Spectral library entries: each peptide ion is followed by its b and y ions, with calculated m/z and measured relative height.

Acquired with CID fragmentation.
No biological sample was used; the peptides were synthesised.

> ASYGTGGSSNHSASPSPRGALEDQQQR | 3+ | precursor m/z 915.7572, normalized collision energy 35
[303.18, 0.010] "y(2)"
[379.16, 0.010] "b(4)"
[402.19, 0.020] "y(6)++"
[431.24, 0.030] "y(3)"
[458.73, 0.030] "y(7)++"
[480.21, 0.030] "b(5)"
[510.21, 0.040] "b(11)++"
[537.23, 0.030] "b(6)"
[559.29, 0.370] "y(4)"
[594.25, 0.010] "b(7)"
[600.81, 0.030] "y(10)++"
[632.76, 0.010] "b(14)++"
[649.33, 0.100] "y(11)++"
[674.32, 0.100] "y(5)"
[681.28, 0.030] "b(8)"
[692.85, 0.080] "y(12)++"
[724.81, 0.030] "b(16)++"
[741.38, 0.420] "y(13)++"
[768.32, 0.030] "b(9)"
[773.33, 0.050] "b(17)++"
[784.89, 0.430] "y(14)++"
[803.36, 0.280] "y(6)"
[820.41, 0.220] "y(15)++"
[851.38, 0.170] "b(18)++"
[863.93, 1.000] "y(16)++"
[879.89, 0.380] "b(19)++"
[882.36, 0.080] "b(10)"
[932.46, 0.330] "y(17)++"
[971.95, 0.020] "b(21)++"
[987.49, 0.020] "y(8)"
[989.48, 0.120] "y(18)++"
[1019.42, 0.090] "b(11)"
[1032.99, 0.090] "y(19)++"
[1036.47, 0.080] "b(22)++"
[1044.51, 0.080] "y(9)"
[1076.51, 0.080] "y(20)++"
[1093.99, 0.310] "b(23)++"
[1105.02, 0.360] "y(21)++"
[1106.45, 0.140] "b(12)"
[1133.53, 0.580] "y(22)++"
[1158.02, 0.040] "b(24)++"
[1177.49, 0.100] "b(13)"
[1184.06, 0.160] "y(23)++"
[1200.61, 0.020] "y(10)"
[1212.57, 0.190] "y(24)++"
[1222.05, 0.030] "b(25)++"
[1264.52, 0.060] "b(14)"
[1286.08, 0.060] "b(26)++"
[1294.10, 0.060] "y(25)++"
[1448.60, 0.020] "b(16)"

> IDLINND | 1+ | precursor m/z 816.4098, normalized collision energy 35
[229.12, 0.040] "b(2)"
[248.09, 0.050] "y(2)"
[342.20, 0.620] "b(3)"
[362.13, 0.940] "y(3)"
[455.29, 0.550] "b(4)"
[475.21, 0.330] "y(4)"
[569.33, 0.680] "b(5)"
[588.30, 0.440] "y(5)"
[683.37, 1.000] "b(6)"
[703.33, 0.160] "y(6)"

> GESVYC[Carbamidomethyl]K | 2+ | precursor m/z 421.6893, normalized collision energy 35
[147.11, 0.030] "y(1)"
[187.07, 0.390] "b(2)"
[274.10, 0.100] "b(3)"
[307.14, 0.050] "y(2)"
[328.66, 0.060] "y(5)++"
[373.17, 0.120] "b(4)"
[393.18, 0.060] "y(6)++"
[470.21, 0.440] "y(3)"
[536.24, 0.020] "b(5)"
[569.28, 0.160] "y(4)"
[656.31, 1.000] "y(5)"
[696.27, 0.050] "b(6)"